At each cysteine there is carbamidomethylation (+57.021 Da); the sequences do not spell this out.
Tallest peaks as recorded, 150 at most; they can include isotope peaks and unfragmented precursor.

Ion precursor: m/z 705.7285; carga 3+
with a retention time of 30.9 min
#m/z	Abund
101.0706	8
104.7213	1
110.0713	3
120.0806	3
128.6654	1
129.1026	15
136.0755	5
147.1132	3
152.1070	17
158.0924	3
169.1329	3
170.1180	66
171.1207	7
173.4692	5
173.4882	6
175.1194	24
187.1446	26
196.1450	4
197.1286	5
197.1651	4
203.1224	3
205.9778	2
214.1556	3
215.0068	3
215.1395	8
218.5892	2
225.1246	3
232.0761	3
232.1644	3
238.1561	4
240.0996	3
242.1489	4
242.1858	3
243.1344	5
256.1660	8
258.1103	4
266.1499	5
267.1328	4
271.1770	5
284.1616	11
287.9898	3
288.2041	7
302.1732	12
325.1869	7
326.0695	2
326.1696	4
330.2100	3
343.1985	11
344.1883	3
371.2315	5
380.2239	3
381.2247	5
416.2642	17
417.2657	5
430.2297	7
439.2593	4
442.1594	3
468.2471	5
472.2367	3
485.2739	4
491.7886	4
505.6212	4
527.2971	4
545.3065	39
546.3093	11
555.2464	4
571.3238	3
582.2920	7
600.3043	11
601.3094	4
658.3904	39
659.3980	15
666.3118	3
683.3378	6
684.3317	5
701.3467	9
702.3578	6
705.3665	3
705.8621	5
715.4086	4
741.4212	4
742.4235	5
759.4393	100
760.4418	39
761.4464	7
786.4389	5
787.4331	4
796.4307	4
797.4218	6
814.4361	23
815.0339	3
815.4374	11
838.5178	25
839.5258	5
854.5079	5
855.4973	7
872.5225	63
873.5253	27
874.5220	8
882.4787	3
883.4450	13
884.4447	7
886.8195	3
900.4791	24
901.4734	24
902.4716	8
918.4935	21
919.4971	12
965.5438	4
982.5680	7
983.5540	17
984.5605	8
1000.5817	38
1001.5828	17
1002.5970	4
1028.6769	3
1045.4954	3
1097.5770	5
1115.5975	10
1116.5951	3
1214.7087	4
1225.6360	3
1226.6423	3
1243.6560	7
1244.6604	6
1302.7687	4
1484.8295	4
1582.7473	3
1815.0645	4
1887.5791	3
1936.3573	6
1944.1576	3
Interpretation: KLENDTISK(hib)QLTLEQLR
How sure: fairly confident
Other possibilities: nothing close
PTMs: hydroxyisobutyrylation on K9 | Molecular formula: C91H159N25O32 | Intensity explained: 62% | Bonds covered: 15 of 16 | Organism: Mus musculus | Neutral mass: 2114.164 Da | Order taken from the database: K1-L2
Ions assigned: 101.0706 imm(Q); 158.0924 y1-NH3; 175.1194 y1; 187.1446 internal-TI-CO; 197.1286 internal-TI-H2O; 214.1556 internal-QL-CO; 215.1395 internal-TI; 225.1246 internal-LE-H2O; 240.0996 internal-EQ-H2O; 242.1489 internal-QL; 242.1858 b2; 243.1344 internal-LE; 258.1103 internal-EQ; 271.1770 y2-NH3; 284.1616 internal-SK(hib)-H2O; 288.2041 y2; 302.1732 internal-SK(hib); 343.1985 internal-K(hib)Q; 371.2315 b3; 380.2239 y6++; 416.2642 y3; 417.2657 y3 iso1; 430.2297 internal-SK(hib)Q; 468.2471 b4-NH3; 485.2739 b4; 491.7886 y8-H2O++; 527.2971 y4-H2O; 545.3065 y4; 546.3093 y4 iso1; 582.2920 b5-H2O; 600.3043 b5; 601.3094 b5 iso1; 658.3904 y5; 659.3980 y5 iso1; 683.3378 b6-H2O; 701.3467 b6; 741.4212 y6-H2O; 759.4393 y6; 760.4418 y6 iso1; 761.4464 y6 iso2; 786.4389 a7; 814.4361 b7; 815.4374 b7 iso1; 854.5079 y7-H2O; 855.4973 y7-NH3; 872.5225 y7; 873.5253 y7 iso1; 874.5220 y7 iso2; 982.5680 y8-H2O; 983.5540 y8-NH3; 984.5605 y8-NH3 iso1; 1000.5817 y8; 1001.5828 y8 iso1; 1115.5975 b9; 1116.5951 b9 iso1; 1214.7087 y9; 1225.6360 b10-H2O; 1226.6423 b10-H2O iso1; 1243.6560 b10; 1244.6604 b10 iso1

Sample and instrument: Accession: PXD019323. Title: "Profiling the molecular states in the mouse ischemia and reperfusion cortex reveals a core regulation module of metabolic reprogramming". Origin (species): Mus musculus. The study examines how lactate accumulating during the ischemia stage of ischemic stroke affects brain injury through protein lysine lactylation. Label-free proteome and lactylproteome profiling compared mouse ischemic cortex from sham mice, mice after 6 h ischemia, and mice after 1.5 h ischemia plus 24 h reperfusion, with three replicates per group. The digest was prepared with trypsin. The spectra come from Q Exactive Plus, and fragmentation was by HCD.